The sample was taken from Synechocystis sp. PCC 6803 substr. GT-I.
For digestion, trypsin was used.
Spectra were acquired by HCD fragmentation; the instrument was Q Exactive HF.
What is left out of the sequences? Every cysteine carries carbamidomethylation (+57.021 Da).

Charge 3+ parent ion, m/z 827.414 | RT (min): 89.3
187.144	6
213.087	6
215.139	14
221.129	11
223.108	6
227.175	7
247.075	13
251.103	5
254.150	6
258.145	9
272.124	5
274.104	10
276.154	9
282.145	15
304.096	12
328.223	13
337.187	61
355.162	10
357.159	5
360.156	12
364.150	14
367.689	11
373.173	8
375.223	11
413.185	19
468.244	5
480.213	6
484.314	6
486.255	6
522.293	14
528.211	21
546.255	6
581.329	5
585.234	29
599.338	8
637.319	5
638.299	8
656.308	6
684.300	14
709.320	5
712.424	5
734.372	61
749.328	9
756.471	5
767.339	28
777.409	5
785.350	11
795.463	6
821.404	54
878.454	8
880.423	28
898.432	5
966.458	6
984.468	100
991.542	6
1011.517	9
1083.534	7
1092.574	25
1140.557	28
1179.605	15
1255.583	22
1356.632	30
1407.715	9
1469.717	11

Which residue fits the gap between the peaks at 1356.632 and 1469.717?
Subtraction gives 113.085, which matches the residue mass of leucine or isoleucine (L/I) (113.084).

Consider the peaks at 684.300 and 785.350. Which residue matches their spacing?
For a gap of 101.050, the match is threonine (T), with residue mass 101.048.

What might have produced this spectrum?
#1 (pyro)-QGLMDGVTLLLTDGVYSPDFVEK (very strong, 99%)

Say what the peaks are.
187.144 int. TL-CO; 213.087 int. PD; 215.139 int. TL; 223.108 int. YS-CO; 227.175 int. LL; 247.075 int. MD; 251.103 int. YS; 254.150 a3; 258.145 y2-H2O; 272.124 int. DGV; 274.104 int. TDG; 276.154 y2; 282.145 b3; 304.096 int. MDG; 328.223 int. TLL; 360.156 int. LMD; 367.689 y6^2; 373.173 int. DGVT; 375.223 y3; 413.185 b4; 522.293 y4; 528.211 b5; 585.234 b6; 637.319 y5; 656.308 a7; 684.300 b7; 734.372 y6; 767.339 b8-H2O; 785.350 b8; 821.404 y7; 880.423 b9-H2O; 898.432 b9; 966.458 y8-H2O; 984.468 y8; 1011.517 b10; 1083.534 y9; 1140.557 y10; 1255.583 y11; 1356.632 y12; 1469.717 y13

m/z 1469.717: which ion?
The ion at m/z 1469.717 is y13, corresponding to the last 13 residues (LTDGVYSPDFVEK), charge 1+.